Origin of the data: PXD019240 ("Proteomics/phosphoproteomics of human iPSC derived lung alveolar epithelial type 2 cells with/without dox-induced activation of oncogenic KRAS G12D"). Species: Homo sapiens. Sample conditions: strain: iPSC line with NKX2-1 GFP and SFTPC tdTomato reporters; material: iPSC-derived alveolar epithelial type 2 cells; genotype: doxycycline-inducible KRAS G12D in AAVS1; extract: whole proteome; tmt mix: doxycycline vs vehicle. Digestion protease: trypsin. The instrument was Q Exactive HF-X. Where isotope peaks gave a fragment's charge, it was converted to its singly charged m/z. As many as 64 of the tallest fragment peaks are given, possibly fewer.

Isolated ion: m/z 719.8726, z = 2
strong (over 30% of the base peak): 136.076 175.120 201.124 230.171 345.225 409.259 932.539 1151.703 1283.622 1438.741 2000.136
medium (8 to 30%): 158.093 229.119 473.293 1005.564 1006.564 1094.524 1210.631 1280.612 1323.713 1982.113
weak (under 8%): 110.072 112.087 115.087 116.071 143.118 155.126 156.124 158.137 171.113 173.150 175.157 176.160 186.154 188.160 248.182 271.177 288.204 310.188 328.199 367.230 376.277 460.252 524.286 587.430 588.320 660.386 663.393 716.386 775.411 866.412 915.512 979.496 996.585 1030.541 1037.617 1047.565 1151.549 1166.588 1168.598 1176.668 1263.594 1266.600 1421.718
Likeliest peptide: DLYDDK[TMT6plex]DGLR
How sure: secure
PTMs: a TMT 6/10/11-plex tag on K6
Theoretical neutral mass: 1437.7303 Da
Precursor error: +0.3 ppm
Bond coverage: 9 of 9
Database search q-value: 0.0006
Source protein: Splicing factor 3A subunit 3 (SF3A3, Q12874)
Position in protein: 59-68
Species: Homo sapiens
Order not shown by the fragments: none
Peaks accounted for: 112.09 = immonium R-NH3, 136.08 = immonium Y, 143.12 = int GL-CO, 158.09 = y1-NH3+, 171.11 = int GL, 175.12 = y1+, 201.12 = a2+, 229.12 = b2+, 230.17 = intact tag, 271.18 = y2-NH3+, 288.20 = y2+, 328.20 = y3-NH3+, 345.23 = y3+, 409.26 = y5++, 460.25 = y4+, 473.29 = int DK[TMT6plex], 524.29 = y7++, 588.32 = int DDK[TMT6plex], 915.51 = y6-NH3+, 932.54 = y6+, 979.50 = b6+, 1030.54 = y7-NH3+, 1047.57 = y7+, 1094.52 = b7+, 1151.55 = b8+, 1210.63 = y8+, 1323.71 = y9+, 1438.74 = prec+